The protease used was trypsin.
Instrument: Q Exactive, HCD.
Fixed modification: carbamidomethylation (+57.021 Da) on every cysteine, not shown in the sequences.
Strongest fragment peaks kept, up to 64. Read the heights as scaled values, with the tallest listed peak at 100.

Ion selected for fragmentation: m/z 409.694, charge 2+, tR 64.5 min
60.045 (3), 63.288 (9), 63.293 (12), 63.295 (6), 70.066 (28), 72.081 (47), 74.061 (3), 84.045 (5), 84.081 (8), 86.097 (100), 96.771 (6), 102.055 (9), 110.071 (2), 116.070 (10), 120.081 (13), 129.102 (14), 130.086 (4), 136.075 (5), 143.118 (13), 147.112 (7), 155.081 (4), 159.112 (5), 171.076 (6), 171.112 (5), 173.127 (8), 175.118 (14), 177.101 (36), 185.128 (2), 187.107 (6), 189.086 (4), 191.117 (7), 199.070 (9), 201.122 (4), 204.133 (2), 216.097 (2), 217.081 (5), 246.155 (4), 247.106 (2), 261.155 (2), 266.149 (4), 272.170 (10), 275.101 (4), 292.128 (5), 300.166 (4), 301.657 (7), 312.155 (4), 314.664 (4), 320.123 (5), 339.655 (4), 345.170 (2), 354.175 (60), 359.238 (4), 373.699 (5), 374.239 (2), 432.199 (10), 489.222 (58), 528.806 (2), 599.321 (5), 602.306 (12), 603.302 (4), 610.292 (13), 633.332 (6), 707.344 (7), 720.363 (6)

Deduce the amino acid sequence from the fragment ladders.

The 2+ precursor at m/z 409.694 corresponds to a neutral mass of 817.373 Da.

y-ion series, C-terminus onward, starting at 19.018 (water plus a proton):
y1 116.070: +97.052 = P
y2 272.170: +156.100 = R
y3 432.199: +160.029 = C(+57.02)
y4 489.222: +57.023 = G
y5 602.306: +113.084 = L/I
Beyond the last y ion, up to the whole peptide (MH+): 216.07 = a mass that would fit D + T, or E + S

These steps get as far as [216.07 Da]LGCRP, leaving the gaps open. Leu and Ile weigh the same, so both are written L.

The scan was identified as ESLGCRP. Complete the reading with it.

ES accounts for the 216.07 gap (calc. 216.075).
Calculated mass 817.375 Da; observed 817.373 Da.

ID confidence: 0.99
Fragment matches:
- 86.097: immonium L/I
- 489.222: y4
- 70.066: immonium P
- 602.306: y5
- 116.070: y1
- 432.199: y3
- 272.170: y2
- 199.070: b2-H2O
- 102.055: a1
- 301.657: y5++
- 217.081: b2
- 84.045: immonium E-H2O
- 312.155: b3-H2O
- 189.086: a2
- 60.045: immonium S
- 345.170: y6++